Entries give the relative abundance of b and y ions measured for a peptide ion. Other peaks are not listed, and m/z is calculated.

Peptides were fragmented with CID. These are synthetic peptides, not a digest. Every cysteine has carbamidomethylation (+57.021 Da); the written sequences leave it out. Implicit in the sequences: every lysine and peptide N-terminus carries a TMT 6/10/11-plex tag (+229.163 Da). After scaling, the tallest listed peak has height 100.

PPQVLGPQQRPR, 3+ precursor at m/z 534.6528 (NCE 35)
175.119  13 (y(1)) | 272.172  23 (y(2)) | 278.669  6 (y(4) 2+) |
327.223  8 (b(1)) | 342.699  9 (y(5) 2+) | 391.225  36 (y(6) 2+) |
419.736  30 (y(7) 2+) | 424.276  4 (b(2)) | 428.273  6 (y(3)) |
476.278  25 (y(8) 2+) | 525.812  66 (y(9) 2+) | 552.334  77 (b(3)) |
556.331  6 (y(4)) | 589.841  9 (y(10) 2+) | 638.368  62 (y(11) 2+) |
651.403  100 (b(4)) | 665.893  66 (b(10) 2+) | 684.390  8 (y(5)) |
714.420  38 (b(11) 2+) | 764.487  72 (b(5)) | 781.443  17 (y(6)) |
821.508  85 (b(6)) | 838.464  21 (y(7)) | 951.548  4 (y(8)) |
1046.620  2 (b(8)) | 1275.728  2 (y(11))

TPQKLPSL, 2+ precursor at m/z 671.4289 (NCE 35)
316.187  7 (y(3)) | 331.218  36 (b(1)) | 429.271  2 (y(4)) |
457.797  39 (y(6) 2+) | 506.324  16 (y(7) 2+) | 513.839  100 (b(5) 2+) |
556.329  4 (b(3)) | 562.366  5 (b(6) 2+) | 605.882  27 (b(7) 2+) |
786.529  6 (y(5)) | 913.587  5 (b(4)) | 914.587  4 (y(6)) |
1011.640  73 (y(7)) | 1026.671  12 (b(5))

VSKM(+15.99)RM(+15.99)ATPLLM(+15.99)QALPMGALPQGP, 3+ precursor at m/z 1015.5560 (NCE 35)
398.203  12 (y(4)) | 511.287  2 (y(5)) | 698.396  2 (b(8) 2+) |
803.465  3 (b(10) 2+) | 860.007  2 (b(11) 2+) | 867.439  11 (y(9)) |
933.524  2 (b(12) 2+) | 980.523  3 (y(10)) | 997.554  3 (b(13) 2+) |
1033.072  2 (b(14) 2+) | 1089.614  35 (b(15) 2+) | 1203.661  5 (b(17) 2+) |
1232.172  2 (b(18) 2+) | 1267.690  7 (b(19) 2+) | 1324.232  100 (b(20) 2+) |
1326.654  2 (y(13)) | 1436.788  1 (b(22) 2+)

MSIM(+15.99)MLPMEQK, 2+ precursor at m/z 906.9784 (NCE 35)
361.211  8 (b(1)) | 376.276  11 (y(1)) | 448.243  11 (b(2)) |
504.334  18 (y(2)) | 561.327  19 (b(3)) | 633.377  9 (y(3)) |
708.362  7 (b(4)) | 726.877  1 (y(10) 2+) | 764.417  5 (y(4)) |
839.403  22 (b(5)) | 861.470  100 (y(5)) | 952.487  36 (b(6)) |
974.554  19 (y(6)) | 1049.540  2 (b(7)) | 1105.595  11 (y(7)) |
1180.580  3 (b(8)) | 1252.630  11 (y(8)) | 1309.623  8 (b(9)) |
1365.714  3 (y(9)) | 1437.681  7 (b(10)) | 1452.746  7 (y(10))

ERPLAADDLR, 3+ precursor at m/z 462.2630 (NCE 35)
175.119  1 (y(1)) | 288.203  37 (y(2)) | 403.230  1 (y(3)) |
491.780  5 (b(7) 2+) | 513.788  2 (y(9) 2+) | 549.293  100 (b(8) 2+) |
605.835  1 (b(9) 2+)

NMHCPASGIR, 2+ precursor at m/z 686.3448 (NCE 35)
252.150  2 (y(5) 2+) | 288.203  2 (y(2)) | 344.213  63 (b(1)) |
345.224  13 (y(3)) | 380.692  1 (y(7) 2+) | 432.257  13 (y(4)) |
435.202  2 (b(5) 2+) | 449.222  3 (y(8) 2+) | 470.720  27 (b(6) 2+) |
475.254  60 (b(2)) | 503.294  5 (y(5)) | 514.236  12 (b(7) 2+) |
514.742  6 (y(9) 2+) | 542.747  35 (b(8) 2+) | 599.289  20 (b(9) 2+) |
600.346  100 (y(6)) | 612.313  75 (b(3)) | 760.377  62 (y(7)) |
772.343  63 (b(4)) | 869.396  2 (b(5)) | 897.436  83 (y(8)) |
940.433  16 (b(6)) | 1027.465  4 (b(7)) | 1028.476  45 (y(9)) |
1084.487  9 (b(8)) | 1197.571  37 (b(9))

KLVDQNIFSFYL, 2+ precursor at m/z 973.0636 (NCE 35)
295.165  2 (y(2)) | 442.234  2 (y(3)) | 529.266  2 (y(4)) |
578.858  25 (b(6) 2+) | 587.428  6 (b(1)) | 635.400  45 (b(7) 2+) |
676.334  4 (y(5)) | 700.512  9 (b(2)) | 708.934  67 (b(8) 2+) |
752.450  79 (b(9) 2+) | 789.418  5 (y(6)) | 799.581  15 (b(3)) |
825.985  80 (b(10) 2+) | 903.461  2 (y(7)) | 907.516  100 (b(11) 2+) |
914.608  62 (b(4)) | 1031.520  10 (y(8)) | 1042.666  5 (b(5)) |
1146.547  1 (y(9)) | 1156.709  8 (b(6)) | 1245.615  1 (y(10)) |
1269.793  20 (b(7)) | 1358.699  1 (y(11)) | 1416.861  10 (b(8)) |
1503.894  4 (b(9)) | 1650.962  2 (b(10))

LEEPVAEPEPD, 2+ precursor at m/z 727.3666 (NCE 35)
231.098  27 (y(2)) | 457.193  51 (y(4)) | 586.235  14 (y(5)) |
601.339  5 (b(3)) | 657.273  13 (y(6)) | 698.392  3 (b(4)) |
797.461  20 (b(5)) | 853.394  4 (y(8)) | 868.498  24 (b(6)) |
997.540  100 (b(7)) | 1223.636  48 (b(9))